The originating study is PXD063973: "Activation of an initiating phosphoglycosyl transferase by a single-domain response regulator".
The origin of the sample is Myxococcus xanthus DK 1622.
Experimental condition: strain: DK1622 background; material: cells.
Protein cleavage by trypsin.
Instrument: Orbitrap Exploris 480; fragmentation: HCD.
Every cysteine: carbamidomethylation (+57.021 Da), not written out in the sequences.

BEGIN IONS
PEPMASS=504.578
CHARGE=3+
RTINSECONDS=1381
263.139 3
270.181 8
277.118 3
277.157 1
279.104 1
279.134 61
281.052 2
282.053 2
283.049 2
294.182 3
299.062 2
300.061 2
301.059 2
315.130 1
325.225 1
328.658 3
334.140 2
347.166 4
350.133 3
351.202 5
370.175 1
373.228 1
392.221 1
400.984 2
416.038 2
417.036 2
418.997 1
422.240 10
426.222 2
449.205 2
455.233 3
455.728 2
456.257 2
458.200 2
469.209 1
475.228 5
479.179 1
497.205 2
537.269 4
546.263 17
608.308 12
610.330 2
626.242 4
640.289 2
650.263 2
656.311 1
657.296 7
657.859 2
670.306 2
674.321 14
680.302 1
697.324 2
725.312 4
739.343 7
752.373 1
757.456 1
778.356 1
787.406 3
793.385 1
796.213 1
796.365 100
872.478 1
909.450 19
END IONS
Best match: FEGYEVLQAQDGR, probability 0.99
Monoisotopic mass: 1510.7052 Da; Share of listed intensity explained: 20%; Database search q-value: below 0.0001
Explained peaks:
546.26 → y5
674.32 → y6
657.30 → y6-NH3
475.23 → y4
347.17 → y3
725.31 → b6
626.24 → b5
328.66 → y6-H2O(2+)
787.41 → y7
277.12 → b2
458.20 → y4-NH3
334.14 → b3
497.21 → b4
656.31 → y6-H2O
469.21 → a4
Further peaks fit a co-eluting peptide: VLGMADAGFK/2 at m/z 504.76, with b3 270.18, y2 294.18, y3 351.20, y4 422.24, y5 537.27, y6 608.31, y7 739.34, y8 796.37, y9 909.45